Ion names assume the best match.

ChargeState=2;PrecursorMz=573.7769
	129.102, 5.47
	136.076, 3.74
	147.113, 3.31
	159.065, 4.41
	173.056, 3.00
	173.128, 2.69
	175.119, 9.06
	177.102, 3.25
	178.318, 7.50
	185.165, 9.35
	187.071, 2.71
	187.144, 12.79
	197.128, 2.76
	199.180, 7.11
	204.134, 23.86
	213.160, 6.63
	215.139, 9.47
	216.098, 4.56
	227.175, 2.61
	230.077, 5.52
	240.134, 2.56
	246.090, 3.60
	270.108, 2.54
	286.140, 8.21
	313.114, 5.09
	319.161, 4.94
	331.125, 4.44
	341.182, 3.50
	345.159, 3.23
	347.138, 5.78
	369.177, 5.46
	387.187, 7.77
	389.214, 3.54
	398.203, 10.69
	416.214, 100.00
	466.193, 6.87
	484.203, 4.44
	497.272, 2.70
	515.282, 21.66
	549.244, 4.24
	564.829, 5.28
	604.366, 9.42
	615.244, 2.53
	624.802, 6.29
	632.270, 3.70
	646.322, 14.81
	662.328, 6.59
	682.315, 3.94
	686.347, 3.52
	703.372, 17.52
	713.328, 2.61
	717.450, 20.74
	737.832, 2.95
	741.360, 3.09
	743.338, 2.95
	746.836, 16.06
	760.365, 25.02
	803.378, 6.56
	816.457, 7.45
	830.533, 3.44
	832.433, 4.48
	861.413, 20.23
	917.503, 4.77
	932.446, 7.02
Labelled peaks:
- y1 +K, 147.113
- y2 +G, 204.134
- y3 +D, 319.161
- y4 +P, 416.214
- y5 +V, 515.282
- y6 +M, 646.322
- y7 +N, 760.365
- y8 +T, 861.413
- b2 +GD, 173.056
- b3 +L, 286.140
- b4 +T, 387.187
- b6 +NM, 632.270
- y1-H2O, 129.102
- y4-H2O, 398.203
- y5-H2O, 497.272
- y7-NH3, 743.338
- b4-H2O, 369.177
- b5-NH3, 484.203
- b6-NH3, 615.244
- b7-H2O, 713.328
- int(LT-CO), 187.144
- int(VP), 197.128
- int(LT), 215.139
- int(TN), 216.098
- int(NM), 246.090
- int(PDG), 270.108
- int(NMV), 345.159
- int(TNM), 347.138
Proposed peptide: GDLTNMVPDGK
Reliability: 99%
Elemental formula: C47H79N13O18S
Theoretical neutral mass: 1145.5387 Da
Bonds covered: 9 of 10
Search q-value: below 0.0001
Order not fixed by the main ion series: G1-D2

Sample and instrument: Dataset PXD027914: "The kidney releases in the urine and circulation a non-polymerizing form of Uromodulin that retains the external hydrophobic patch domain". The digestion used trypsin. MS/MS fragmentation: HCD.